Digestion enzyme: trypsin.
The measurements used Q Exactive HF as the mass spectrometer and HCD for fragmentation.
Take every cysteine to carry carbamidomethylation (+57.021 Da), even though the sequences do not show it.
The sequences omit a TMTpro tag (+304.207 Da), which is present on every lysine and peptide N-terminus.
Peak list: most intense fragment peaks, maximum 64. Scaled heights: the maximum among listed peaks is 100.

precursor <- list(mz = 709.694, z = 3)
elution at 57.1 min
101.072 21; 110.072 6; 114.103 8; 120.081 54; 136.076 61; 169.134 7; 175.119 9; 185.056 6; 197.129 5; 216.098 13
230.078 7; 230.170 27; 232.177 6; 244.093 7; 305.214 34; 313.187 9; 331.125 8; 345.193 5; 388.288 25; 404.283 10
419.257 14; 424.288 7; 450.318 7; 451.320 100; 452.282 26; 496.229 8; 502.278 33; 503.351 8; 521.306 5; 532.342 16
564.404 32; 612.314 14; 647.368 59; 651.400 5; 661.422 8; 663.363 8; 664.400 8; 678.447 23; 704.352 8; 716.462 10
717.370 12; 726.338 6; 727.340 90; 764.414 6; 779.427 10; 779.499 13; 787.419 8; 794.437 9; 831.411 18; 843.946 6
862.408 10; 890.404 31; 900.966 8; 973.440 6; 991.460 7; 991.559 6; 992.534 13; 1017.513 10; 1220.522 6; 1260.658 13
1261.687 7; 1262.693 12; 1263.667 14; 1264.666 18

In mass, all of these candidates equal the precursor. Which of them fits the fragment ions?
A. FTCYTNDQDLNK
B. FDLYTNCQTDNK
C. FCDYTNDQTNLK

The answer is C. How many b and y ions match? 3 for A, 2 for B and 10 for C.

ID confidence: very strong
Identified fragments: Imm-Q at 101.072, Imm-F at 120.081, Imm-Y at 136.076, internal TN at 216.098, internal ND at 230.078, internal DQ at 244.093, cleaved tag at 305.214, internal TND at 331.125, a_1 at 424.288, y_1 at 451.320, b_1 at 452.282, y_2 at 564.404, b_2 at 612.314, y_3-NH3 at 661.422, y_3 at 678.447, b_3 at 727.340, y_4 at 779.499, a_4 at 862.408, b_4 at 890.404, b_5-H2O at 973.440, b_5 at 991.460, b_7 at 1220.522